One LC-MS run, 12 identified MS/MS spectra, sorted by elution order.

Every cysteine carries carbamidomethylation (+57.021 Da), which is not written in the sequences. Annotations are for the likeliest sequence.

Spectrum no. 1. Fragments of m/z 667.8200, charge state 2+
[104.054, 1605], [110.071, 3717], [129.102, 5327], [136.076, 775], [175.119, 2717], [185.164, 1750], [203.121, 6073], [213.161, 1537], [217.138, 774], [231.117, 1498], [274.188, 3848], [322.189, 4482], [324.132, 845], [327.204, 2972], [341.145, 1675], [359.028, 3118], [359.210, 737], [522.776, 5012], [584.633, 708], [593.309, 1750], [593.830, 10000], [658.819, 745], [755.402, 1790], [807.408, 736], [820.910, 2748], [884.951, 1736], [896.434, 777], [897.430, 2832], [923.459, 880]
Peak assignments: 175.119: y1 | 322.189: y2 | 593.309: y5 | 923.459: y8 | 341.145: b3 | 658.819: p-H2O(2+)
Putative peptide: [-17.0265]-QQTASDKAAEFR (prob. 0.90)
Modified residues: cyclisation to pyroglutamate on the N-terminus | Chemical formula: C56H87N17O21 | Monoisotopic mass: 1333.6262 Da | Mass error: -0.6 ppm | Explained intensity: 17% | Taxon: Pseudomonas putida

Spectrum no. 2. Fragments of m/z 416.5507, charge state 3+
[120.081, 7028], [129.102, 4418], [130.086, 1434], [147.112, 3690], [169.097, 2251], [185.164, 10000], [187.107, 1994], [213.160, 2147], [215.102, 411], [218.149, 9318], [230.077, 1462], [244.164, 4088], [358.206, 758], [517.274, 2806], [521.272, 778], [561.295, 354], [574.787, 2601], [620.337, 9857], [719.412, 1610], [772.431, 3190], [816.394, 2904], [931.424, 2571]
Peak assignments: 147.112: y1 | 218.149: y2 | 772.431: y7 | 517.274: y10(2+) | 574.787: y11(2+) | 215.102: b2 | 129.102: y1-H2O | 130.086: y1-NH3 | 187.107: a2 | 230.077: internal-DGG | 120.081: imm. F
Putative peptide: VDGGFSVRPDAK (prob. 0.90)
Modified residues: none | Chemical formula: C54H86N16O18 | Monoisotopic mass: 1246.6306 Da | Mass error: -0.3 ppm | Explained intensity: 51% | Taxon: Pseudomonas putida

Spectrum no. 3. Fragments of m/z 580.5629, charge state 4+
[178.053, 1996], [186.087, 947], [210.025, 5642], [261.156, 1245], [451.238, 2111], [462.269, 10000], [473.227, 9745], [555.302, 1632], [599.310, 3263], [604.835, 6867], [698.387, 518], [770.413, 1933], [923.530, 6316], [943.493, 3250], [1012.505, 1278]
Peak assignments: 261.156: y2 | 923.530: y8 | 462.269: y8(2+) | 555.302: y10(2+) | 604.835: y11(2+) | 599.310: b6 | 698.387: b7 | 1012.505: b10 | 186.087: internal-AN
Putative peptide: GGKVQEVEANVVADPPKKPDNK (prob. 0.90)
Modified residues: none | Chemical formula: C100H167N29O34 | Monoisotopic mass: 2318.2230 Da | Mass error: -0.2 ppm | Explained intensity: 57% | Taxon: Pseudomonas putida

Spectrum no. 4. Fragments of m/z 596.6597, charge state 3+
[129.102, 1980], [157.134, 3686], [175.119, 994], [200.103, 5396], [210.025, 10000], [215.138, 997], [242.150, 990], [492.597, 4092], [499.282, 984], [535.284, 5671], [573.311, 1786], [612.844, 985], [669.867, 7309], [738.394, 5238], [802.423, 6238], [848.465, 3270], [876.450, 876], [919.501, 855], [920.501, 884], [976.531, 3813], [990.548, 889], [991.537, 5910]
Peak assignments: 175.119: y1 | 499.282: y10(2+) | 612.844: y12(2+) | 669.867: y13(2+) | 738.394: y14(2+) | 802.423: y16(2+) | 535.284: y16(3+) | 242.150: b3 | 157.134: a2
Putative peptide: ALGAHNLNPGRPSGLTGR (prob. 0.90)
Modified residues: none | Chemical formula: C75H126N28O23 | Monoisotopic mass: 1786.9551 Da | Mass error: +1.2 ppm | Explained intensity: 44% | Taxon: Pseudomonas putida

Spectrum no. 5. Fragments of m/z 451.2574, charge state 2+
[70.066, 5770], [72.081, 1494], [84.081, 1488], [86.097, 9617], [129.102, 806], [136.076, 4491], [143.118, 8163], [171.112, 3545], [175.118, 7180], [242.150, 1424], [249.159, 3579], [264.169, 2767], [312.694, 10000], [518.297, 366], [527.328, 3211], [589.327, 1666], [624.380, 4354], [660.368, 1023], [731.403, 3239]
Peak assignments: 175.118: y1 | 518.297: y4 | 589.327: y5 | 660.368: y6 | 731.403: y7 | 171.112: b2 | 242.150: b3 | 143.118: a2 | 86.097: imm. L/I
Putative peptide: GIAAALTER (prob. 0.99)
Modified residues: none | Chemical formula: C38H68N12O13 | Monoisotopic mass: 900.5029 Da | Mass error: -2.9 ppm | Explained intensity: 49% | Taxon: Pseudomonas putida

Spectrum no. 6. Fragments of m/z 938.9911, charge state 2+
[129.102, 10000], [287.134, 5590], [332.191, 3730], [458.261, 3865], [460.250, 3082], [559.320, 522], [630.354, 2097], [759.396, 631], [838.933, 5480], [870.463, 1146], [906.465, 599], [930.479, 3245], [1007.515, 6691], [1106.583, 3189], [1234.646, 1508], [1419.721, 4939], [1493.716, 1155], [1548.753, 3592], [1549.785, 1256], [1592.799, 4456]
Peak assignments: 332.191: y3 | 460.250: y4 | 559.320: y5 | 630.354: y6 | 759.396: y7 | 906.465: y8 | 1007.515: y9 | 1106.583: y10 | 1234.646: y11 | 1419.721: y13 | 1548.753: y14 | 838.933: y15(2+) | 458.261: b4 | 870.463: b8 | 129.102: y1-H2O | 930.479: p-NH3(2+)
Putative peptide: SLKEGQQVTFEAVQGQK (prob. 0.99)
Modified residues: none | Chemical formula: C81H133N23O28 | Monoisotopic mass: 1875.9690 Da | Mass error: -0.7 ppm | Explained intensity: 81% | Taxon: Pseudomonas putida

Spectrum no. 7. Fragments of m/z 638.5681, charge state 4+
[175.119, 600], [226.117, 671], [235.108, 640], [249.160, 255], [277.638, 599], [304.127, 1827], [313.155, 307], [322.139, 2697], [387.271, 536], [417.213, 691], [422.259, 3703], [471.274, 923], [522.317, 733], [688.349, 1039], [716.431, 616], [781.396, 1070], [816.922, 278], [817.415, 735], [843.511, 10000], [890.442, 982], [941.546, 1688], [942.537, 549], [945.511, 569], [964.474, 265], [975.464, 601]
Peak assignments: 175.119: y1 | 387.271: y3 | 716.431: y6 | 941.546: y8 | 471.274: y8(2+) | 688.349: y11(2+) | 781.396: y13(2+) | 816.922: y14(2+) | 890.442: y15(2+) | 417.213: b4 | 277.638: b5(2+) | 313.155: b6(2+) | 226.117: b2-NH3
Putative peptide: NKSSHAFFASVHCHPQTLDVLR (prob. 0.99)
Modified residues: only the fixed ones | Chemical formula: C112H171N35O32S | Monoisotopic mass: 2550.2550 Da | Mass error: -4.6 ppm | Explained intensity: 31% | Taxon: Pseudomonas putida

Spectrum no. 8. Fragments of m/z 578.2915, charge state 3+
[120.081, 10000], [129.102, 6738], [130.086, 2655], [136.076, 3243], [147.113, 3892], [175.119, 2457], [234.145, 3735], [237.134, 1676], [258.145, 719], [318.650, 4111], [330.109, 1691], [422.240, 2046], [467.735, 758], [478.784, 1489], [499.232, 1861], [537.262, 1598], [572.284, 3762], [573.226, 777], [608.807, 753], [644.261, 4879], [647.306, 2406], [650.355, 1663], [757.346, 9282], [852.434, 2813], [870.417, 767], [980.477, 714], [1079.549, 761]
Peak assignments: 147.113: y1 | 422.240: y3 | 537.262: y4 | 650.355: y5 | 852.434: y7 | 980.477: y8 | 1079.549: y9 | 608.807: y10(2+) | 129.102: y1-H2O | 130.086: y1-NH3 | 258.145: y2-NH3 | 330.109: b3-NH3 | 499.232: b5-H2O | 318.650: b6-H2O(2+) | 467.735: b9-H2O(2+) | 647.306: b12-H2O(2+) | 572.284: p-H2O(3+) | 237.134: internal-VH | 120.081: imm. F
Putative peptide: QSMAVHVQAMLDFQK (prob. 0.90)
Modified residues: none | Chemical formula: C75H121N21O22S2 | Monoisotopic mass: 1731.8436 Da | Mass error: +5.2 ppm | Explained intensity: 66% | Taxon: Pseudomonas putida

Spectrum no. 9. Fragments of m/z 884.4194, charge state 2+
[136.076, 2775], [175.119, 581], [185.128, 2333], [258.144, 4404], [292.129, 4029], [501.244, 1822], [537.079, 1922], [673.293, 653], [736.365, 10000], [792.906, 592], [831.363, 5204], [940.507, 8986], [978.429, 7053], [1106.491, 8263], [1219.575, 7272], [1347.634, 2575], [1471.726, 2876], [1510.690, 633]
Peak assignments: 175.119: y1 | 501.244: y3 | 673.293: y5 | 831.363: y7 | 978.429: y8 | 1106.491: y9 | 1219.575: y10 | 1347.634: y11 | 1510.690: y12 | 258.144: b3 | 292.129: internal-YQ | 136.076: imm. Y
Putative peptide: TGVYQLQFSAGDYYR (prob. 0.99)
Modified residues: none | Chemical formula: C81H114N20O25 | Monoisotopic mass: 1766.8264 Da | Mass error: -1.2 ppm | Explained intensity: 63% | Taxon: Pseudomonas putida

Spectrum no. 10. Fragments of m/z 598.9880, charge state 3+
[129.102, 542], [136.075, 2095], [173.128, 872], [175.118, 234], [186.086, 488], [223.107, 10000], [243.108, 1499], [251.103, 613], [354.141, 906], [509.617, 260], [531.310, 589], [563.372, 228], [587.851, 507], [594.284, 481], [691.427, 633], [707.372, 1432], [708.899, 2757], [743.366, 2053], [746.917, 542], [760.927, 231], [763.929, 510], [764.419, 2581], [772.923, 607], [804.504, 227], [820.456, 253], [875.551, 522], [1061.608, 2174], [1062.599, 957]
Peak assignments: 563.372: y4 | 691.427: y5 | 804.504: y6 | 875.551: y7 | 1061.608: y9 | 531.310: y9(2+) | 587.851: y10(2+) | 708.899: y13(2+) | 772.923: y14(2+) | 251.103: b2 | 129.102: y1-H2O | 763.929: y14-H2O(2+) | 764.419: y14-NH3(2+) | 223.107: a2 | 186.086: internal-QG | 243.108: internal-QGG | 136.075: imm. Y
Putative peptide: SYQGGQLGEALQLFRK (prob. 0.99)
Modified residues: none | Chemical formula: C80H127N23O24 | Monoisotopic mass: 1793.9424 Da | Mass error: -0.1 ppm | Explained intensity: 76% | Taxon: Pseudomonas putida

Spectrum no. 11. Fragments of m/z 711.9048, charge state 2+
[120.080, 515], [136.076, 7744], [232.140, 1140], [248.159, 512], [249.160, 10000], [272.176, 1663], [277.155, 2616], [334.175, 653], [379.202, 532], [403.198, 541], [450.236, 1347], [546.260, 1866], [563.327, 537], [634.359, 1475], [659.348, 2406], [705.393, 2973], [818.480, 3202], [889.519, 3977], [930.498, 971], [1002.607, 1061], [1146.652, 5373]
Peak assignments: 248.159: y2 | 379.202: y3 | 450.236: y4 | 563.327: y5 | 634.359: y6 | 705.393: y7 | 818.480: y8 | 889.519: y9 | 1002.607: y10 | 1146.652: y12 | 277.155: b2 | 334.175: b3 | 403.198: b4-H2O | 249.160: a2 | 136.076: imm. Y
Putative peptide: LYGSLALAALAMTK (prob. 0.99)
Modified residues: none | Chemical formula: C65H111N15O18S | Monoisotopic mass: 1421.7952 Da | Mass error: -0.1 ppm | Explained intensity: 83% | Taxon: Pseudomonas putida

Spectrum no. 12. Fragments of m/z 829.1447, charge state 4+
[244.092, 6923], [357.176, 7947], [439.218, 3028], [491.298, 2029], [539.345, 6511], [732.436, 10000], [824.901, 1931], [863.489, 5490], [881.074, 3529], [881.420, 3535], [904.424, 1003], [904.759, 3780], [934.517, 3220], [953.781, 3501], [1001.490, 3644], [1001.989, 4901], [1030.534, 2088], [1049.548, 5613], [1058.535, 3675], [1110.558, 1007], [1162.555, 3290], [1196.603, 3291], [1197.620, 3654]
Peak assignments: 491.298: y4 | 732.436: y7 | 863.489: y8 | 934.517: y9 | 1049.548: y10 | 1196.603: y11 | 904.424: y25(3+) | 244.092: b2 | 357.176: b3 | 439.218: b4-NH3 | 824.901: p-NH3(4+)
Putative peptide: QDIVFAGGGEEEHWSQSFLFDAMGALSTKR (prob. 0.90)
Modified residues: none | Chemical formula: C147H217N39O47S | Monoisotopic mass: 3312.5510 Da | Mass error: -0.4 ppm | Explained intensity: 54% | Taxon: Pseudomonas putida

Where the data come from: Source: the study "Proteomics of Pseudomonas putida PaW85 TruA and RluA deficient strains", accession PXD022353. In terms of species, the sample is from Pseudomonas putida KT2440. The sample: strain: PaW85 (KT2440 isogenic); material: whole cells; genotype: wild type; medium: M9 glucose + casamino acids; time: mid-log phase. The peptides come from proteins digested with trypsin. Instrument: LTQ Orbitrap XL.